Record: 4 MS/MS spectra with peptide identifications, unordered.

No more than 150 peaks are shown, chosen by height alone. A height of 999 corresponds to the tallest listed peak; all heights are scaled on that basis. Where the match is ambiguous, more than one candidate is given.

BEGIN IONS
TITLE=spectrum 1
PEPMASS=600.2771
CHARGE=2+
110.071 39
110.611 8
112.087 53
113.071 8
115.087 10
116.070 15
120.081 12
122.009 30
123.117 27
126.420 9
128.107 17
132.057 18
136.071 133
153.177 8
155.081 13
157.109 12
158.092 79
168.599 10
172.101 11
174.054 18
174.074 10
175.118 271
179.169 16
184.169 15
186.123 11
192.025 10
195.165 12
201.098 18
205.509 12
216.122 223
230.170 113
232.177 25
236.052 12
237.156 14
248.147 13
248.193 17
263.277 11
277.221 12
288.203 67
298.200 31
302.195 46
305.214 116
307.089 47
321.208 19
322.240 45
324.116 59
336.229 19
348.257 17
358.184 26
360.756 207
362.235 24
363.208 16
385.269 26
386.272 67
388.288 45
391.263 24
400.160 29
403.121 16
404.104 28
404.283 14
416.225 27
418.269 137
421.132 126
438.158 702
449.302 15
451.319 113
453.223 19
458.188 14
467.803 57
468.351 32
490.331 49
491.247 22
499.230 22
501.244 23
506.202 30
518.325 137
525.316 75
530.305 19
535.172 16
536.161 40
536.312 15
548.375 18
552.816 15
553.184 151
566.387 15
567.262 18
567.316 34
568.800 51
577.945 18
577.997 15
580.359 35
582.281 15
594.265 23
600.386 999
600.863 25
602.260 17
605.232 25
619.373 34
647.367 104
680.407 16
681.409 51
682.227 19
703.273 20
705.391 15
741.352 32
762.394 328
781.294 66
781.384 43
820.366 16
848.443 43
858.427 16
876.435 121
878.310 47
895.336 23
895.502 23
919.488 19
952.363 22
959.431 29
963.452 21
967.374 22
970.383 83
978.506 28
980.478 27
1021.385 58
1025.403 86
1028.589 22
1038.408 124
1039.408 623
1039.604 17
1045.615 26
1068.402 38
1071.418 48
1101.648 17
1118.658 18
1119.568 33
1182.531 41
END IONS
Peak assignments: R-NH3 immonium 112.087 | y1-H2O 157.109 | y1-NH3 158.092 | y1 175.118 | cleaved tag 305.214 | y2-NH3 307.089 | y2 324.116 | a1 391.263 | y3-NH3 421.132 | y3 438.158 | int. VEDN 458.188 | a2 490.331 | b2 518.325 | y4-H2O 535.172 | y4-NH3 536.161 | y4 553.184 | a3 619.373 | b3 647.367 | y5 682.227 | b4 762.394 | y6 781.294 | a5 848.443 | b5-H2O 858.427 | b5 876.435
Ranking:
1. [+304.2071]-NVEDNC[+45.9877]R (confidence 0.90)
Organism: Mus musculus

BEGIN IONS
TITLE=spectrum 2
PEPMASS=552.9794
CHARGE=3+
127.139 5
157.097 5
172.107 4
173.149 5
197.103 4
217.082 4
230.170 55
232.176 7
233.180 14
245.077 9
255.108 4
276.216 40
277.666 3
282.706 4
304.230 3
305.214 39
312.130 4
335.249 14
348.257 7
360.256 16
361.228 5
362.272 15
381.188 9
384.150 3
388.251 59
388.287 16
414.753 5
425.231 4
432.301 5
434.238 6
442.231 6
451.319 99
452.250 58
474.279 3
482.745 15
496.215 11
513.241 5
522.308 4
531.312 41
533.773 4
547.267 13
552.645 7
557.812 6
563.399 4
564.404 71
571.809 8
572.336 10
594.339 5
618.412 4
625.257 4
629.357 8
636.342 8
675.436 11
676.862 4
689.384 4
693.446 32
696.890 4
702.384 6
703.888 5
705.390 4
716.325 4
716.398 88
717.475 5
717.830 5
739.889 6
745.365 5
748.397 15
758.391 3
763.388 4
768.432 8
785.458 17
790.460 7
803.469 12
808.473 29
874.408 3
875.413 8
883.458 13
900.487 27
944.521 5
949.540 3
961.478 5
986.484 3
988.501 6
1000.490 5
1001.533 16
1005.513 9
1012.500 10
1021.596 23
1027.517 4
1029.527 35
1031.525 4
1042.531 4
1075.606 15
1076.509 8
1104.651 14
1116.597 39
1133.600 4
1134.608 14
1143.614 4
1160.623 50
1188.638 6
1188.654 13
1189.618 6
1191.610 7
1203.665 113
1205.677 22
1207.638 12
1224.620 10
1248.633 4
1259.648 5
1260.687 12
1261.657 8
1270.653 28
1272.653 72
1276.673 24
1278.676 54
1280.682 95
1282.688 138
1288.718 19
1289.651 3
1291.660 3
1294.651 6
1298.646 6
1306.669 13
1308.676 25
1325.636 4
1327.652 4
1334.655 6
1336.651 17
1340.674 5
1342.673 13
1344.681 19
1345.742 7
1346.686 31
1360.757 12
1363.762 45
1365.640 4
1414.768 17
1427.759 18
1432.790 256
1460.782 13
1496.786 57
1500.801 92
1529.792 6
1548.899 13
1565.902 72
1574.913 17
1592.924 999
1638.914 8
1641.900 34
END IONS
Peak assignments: reporter 127.139 | y2^2 282.706 | cleaved tag 305.214 | b5^2 425.231 | y1 451.319 | b1 452.250 | y5-NH3^2 474.279 | b6^2 482.745 | b7^2 547.267 | y2 564.404 | b3-CH4SO 572.336 | y8-H2O^2 594.339 | b4-CH4SO 629.357 | y3-H2O 675.436 | y3 693.446 | b5-CH4SO 785.458 | y4-H2O 790.460 | y4 808.473 | b6-CH4SO 900.487 | y6 1021.596 | b7-CH4SO 1029.527 | b7-NH3 1076.509 | y8-NH3 1188.654 | y8 1205.677
Ranking:
1. [TMTpro]-M[Oxidation]PSGRDELK[TMTpro] (confidence 0.90)
Calculated mass: 1655.9162 Da; Error: +0.1 ppm; Matched intensity: 15%; Organism: Mus musculus; Order taken from the database: P2-S3, G4-R5

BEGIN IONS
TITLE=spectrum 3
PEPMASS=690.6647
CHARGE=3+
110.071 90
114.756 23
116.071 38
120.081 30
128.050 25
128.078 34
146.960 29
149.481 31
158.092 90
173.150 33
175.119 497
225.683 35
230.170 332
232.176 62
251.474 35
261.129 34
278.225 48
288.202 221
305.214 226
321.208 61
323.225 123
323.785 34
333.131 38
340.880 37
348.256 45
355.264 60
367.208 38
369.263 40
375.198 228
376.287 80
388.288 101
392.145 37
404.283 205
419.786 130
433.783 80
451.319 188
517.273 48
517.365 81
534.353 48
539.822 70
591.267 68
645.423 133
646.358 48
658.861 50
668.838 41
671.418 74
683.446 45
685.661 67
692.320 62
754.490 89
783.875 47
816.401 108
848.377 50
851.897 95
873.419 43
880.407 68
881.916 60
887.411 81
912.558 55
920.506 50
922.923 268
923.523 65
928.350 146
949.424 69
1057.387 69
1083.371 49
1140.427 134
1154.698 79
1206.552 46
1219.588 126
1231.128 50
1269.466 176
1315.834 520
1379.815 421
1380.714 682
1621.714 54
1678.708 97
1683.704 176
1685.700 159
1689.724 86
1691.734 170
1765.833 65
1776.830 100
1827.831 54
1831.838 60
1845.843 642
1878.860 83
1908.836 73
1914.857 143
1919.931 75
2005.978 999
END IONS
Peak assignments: y1-NH3 158.092 | y1 175.119 | cleaved tag 305.214 | b1^2 369.263 | y3 375.198 | b2^2 433.783 | y5 591.267 | y6 692.320 | b8^2 783.875 | y8 928.350 | y9 1057.387 | y10-CH4SO 1140.427 | y11-CH4SO 1269.466
Ranking:
1. [+304.2071]-K[+304.2071]EM[+15.9949]ESC[+45.9877]TSEAER (confidence 0.90)
Organism: Mus musculus

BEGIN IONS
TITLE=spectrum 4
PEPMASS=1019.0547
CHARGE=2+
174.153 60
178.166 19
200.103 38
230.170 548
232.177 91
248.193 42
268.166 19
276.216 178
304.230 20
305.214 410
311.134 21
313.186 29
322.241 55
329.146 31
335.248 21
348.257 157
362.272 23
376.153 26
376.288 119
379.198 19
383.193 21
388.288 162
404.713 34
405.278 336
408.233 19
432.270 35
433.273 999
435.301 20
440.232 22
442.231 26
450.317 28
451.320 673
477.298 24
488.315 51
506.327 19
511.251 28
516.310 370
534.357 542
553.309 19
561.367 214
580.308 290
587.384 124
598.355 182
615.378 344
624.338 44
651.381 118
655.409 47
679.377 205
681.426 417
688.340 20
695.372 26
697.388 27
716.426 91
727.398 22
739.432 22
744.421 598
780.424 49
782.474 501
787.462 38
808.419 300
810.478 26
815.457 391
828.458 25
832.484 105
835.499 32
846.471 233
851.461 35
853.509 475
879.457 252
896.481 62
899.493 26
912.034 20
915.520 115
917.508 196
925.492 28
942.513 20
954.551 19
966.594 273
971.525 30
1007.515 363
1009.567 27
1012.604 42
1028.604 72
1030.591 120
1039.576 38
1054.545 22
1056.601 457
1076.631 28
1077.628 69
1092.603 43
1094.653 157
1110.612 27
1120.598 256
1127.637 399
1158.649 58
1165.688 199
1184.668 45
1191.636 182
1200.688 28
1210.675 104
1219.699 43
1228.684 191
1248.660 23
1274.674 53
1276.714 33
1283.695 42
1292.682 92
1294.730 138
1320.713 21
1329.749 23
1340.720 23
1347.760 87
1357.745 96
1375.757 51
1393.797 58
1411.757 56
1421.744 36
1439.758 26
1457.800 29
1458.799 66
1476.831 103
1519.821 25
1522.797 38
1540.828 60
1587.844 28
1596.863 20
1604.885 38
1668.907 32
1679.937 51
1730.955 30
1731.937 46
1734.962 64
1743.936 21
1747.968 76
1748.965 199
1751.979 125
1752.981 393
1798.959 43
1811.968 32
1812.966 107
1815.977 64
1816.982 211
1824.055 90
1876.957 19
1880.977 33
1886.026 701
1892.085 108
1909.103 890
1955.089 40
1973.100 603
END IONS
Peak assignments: cleaved tag 305.214 | int. EAQ-H2O 311.134 | int. AQL 313.186 | int. EAQ 329.146 | int. M[Oxidation]VE 376.153 | a1 405.278 | b1 433.273 | int. EAQL 442.231 | y1 451.320 | b2-CH4SO 516.310 | y2-CH4SO 534.357 | b2 580.308 | y2 598.355 | b3-CH4SO 615.378 | a3 651.381 | b3 679.377 | y3-CH4SO 681.426 | b4-CH4SO 744.421 | a4 780.424 | y4-CH4SO 782.474 | b4 808.419 | b5-CH4SO 815.457 | y4-H2O 828.458 | y4 846.471 | a5 851.461 | y5-CH4SO 853.509 | b5 879.457 | y5-H2O 899.493 | y5 917.508 | y6-CH4SO 966.594 | b6 1007.515 | y6 1030.591 | b7-CH4SO 1056.601 | a7 1092.603 | y7-CH4SO 1094.653 | b7 1120.598 | b8-CH4SO 1127.637 | y7 1158.649 | y8-CH4SO 1165.688 | b8 1191.636 | b9-CH4SO 1228.684 | b9-H2O 1274.674 | b9 1292.682 | y9-CH4SO 1294.730 | y9-H2O 1340.720 | b10-CH4SO 1375.757 | y10-CH4SO 1393.797 | a10 1411.757 | b10-H2O 1421.744 | b10 1439.758 | y10 1457.800 | b11-CH4SO 1522.797 | y11-CH4SO 1540.828
Ranking:
1. [TMTpro]-QM[Oxidation]VEAQLATFM[Oxidation]K[TMTpro] (confidence 0.99)
Calculated mass: 2036.0932 Da; Error: +0.8 ppm; Matched intensity: 58%; Organism: Mus musculus; Order taken from the database: none

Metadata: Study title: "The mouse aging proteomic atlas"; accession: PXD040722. Material from Mus musculus was analysed. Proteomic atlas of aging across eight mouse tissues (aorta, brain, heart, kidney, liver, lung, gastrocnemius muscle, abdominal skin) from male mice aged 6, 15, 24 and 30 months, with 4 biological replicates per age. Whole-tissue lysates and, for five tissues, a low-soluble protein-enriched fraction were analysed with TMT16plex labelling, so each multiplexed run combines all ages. Digestion protease: trypsin. Mass spectrometer used: Orbitrap Fusion Lumos.